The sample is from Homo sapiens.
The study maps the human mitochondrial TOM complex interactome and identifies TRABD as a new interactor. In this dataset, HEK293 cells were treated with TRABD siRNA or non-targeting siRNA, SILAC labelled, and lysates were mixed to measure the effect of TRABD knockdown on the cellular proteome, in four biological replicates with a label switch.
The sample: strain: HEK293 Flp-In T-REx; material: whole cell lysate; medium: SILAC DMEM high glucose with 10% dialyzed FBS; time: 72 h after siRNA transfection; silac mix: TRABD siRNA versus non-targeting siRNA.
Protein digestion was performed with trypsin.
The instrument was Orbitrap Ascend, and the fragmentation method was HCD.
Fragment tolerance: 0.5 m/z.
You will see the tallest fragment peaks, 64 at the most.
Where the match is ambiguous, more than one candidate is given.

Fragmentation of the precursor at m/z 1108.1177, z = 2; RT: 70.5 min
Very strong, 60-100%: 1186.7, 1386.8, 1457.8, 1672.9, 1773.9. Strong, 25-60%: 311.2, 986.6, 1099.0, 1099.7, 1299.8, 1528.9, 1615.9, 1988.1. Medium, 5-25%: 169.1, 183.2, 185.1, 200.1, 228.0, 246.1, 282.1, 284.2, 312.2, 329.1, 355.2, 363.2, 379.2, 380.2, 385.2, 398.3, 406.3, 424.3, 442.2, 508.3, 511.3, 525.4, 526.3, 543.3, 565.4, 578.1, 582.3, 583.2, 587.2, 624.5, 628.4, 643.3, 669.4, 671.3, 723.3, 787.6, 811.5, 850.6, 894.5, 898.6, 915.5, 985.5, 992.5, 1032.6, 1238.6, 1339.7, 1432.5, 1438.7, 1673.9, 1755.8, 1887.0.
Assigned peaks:
m/z 185.1: y1+
m/z 284.2: y2+
m/z 398.3: y3+
m/z 511.3: y4+
m/z 624.5: y5+
m/z 787.6: y6+
m/z 915.5: y7+
m/z 986.6: y8+
m/z 1099.7: y9+
m/z 1186.7: y10+
m/z 1299.8: y11+
m/z 1386.8: y12+
m/z 1457.8: y13+
m/z 1528.9: y14+
m/z 1615.9: y15+
m/z 1672.9: y16+
m/z 1773.9: y17+
m/z 1887.0: y18+
m/z 1988.1: y19+
m/z 228.0: b2+
m/z 329.1: b3+
m/z 442.2: b4+
m/z 543.3: b5+
m/z 985.5: y19-H2O++
m/z 311.2: b3-H2O+
m/z 424.3: b4-H2O+
m/z 525.4: b5-H2O+
m/z 526.3: b5-NH3+
m/z 582.3: b6-H2O+
m/z 669.4: b7-H2O+
m/z 811.5: b9-H2O+
m/z 200.1: a2+
m/z 898.6: b10-H2O+ or y7-NH3+
m/z 1099.0: precursor-H2O++
m/z 1673.9: y16+ isotope
Proposed peptide: QVTITGSAASISLAQYLINVR(+10.01)
How sure: 99%
PTMs: a heavy SILAC label on R21 | Formula: C91[13C]6H165N23[15N]4O31 | Calculated monoisotopic mass: 2214.2248 Da | Precursor error: -1.8 ppm | Matched intensity: 76% | Bonds covered: 19 of 20 | Protein match: Poly(rC)-binding protein 2 (PCBP2, Q15366) | Organism: Homo sapiens